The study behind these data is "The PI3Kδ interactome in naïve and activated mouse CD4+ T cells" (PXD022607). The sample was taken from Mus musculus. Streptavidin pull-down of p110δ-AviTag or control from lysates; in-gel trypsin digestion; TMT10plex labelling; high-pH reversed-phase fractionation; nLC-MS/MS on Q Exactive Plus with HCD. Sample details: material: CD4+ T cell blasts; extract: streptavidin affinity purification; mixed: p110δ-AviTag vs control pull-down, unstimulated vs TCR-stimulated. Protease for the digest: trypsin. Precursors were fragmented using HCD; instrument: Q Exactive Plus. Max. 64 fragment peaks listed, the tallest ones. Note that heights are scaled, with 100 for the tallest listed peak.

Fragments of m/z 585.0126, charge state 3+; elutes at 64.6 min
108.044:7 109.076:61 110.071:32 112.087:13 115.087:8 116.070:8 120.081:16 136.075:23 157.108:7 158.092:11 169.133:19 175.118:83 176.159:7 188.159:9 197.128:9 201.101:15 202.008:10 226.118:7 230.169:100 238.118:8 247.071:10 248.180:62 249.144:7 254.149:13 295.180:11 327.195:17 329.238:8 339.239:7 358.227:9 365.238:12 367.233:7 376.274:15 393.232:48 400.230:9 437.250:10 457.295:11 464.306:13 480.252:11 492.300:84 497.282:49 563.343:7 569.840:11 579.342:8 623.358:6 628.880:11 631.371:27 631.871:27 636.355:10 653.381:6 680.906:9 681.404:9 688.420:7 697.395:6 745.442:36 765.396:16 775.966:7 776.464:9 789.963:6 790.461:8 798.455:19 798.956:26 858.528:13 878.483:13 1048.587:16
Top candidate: [+229.1629]-YVPVGLLERPPQR, 0.99
Mods: a TMT 6/10/11-plex tag on the N-terminus
Molecular formula: C78[13C]4H134N21[15N]O20
Calculated mass: 1752.0249 Da
Precursor mass error: -5.1 ppm
Bonds covered: 9 of 12
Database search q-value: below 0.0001
Source protein: tRNA-dihydrouridine(47) synthase [NAD(P)(+)]-like (Dus3l, Q91XI1)
Location: 572-584
Organism: Mus musculus
Observed mass: 1752.016 Da
Order not fixed by the main ion series: P3-V4, L7-E8, P11-Q12
Peak labels: y1 (175.118); y3 (400.230); y4 (497.282); y4++ (249.144); y5 (653.381); y5++ (327.195); y11++ (631.371); y12++ (680.906); b1 (393.232); b2 (492.300); b4 (688.420); b5 (745.442); b6 (858.528); b9++ (628.880); b12++ (789.963); y1-H2O (157.108); y1-NH3 (158.092); y4-NH3 (480.252); y5-NH3 (636.355); y6-NH3 (765.396); y7-NH3 (878.483); y9-NH3 (1048.587); a1 (365.238); a2 (464.306); p-NH3+++ (579.342); internal VP-CO (169.133); internal VP (197.128); internal PQ (226.118); internal PVG (254.149); internal PVGL (367.233); imm(R-NH3) (112.087); imm(Y) (136.075); intact tag (230.169); y11++ isotope (631.871); y12++ isotope (681.404); b12++ isotope (790.461)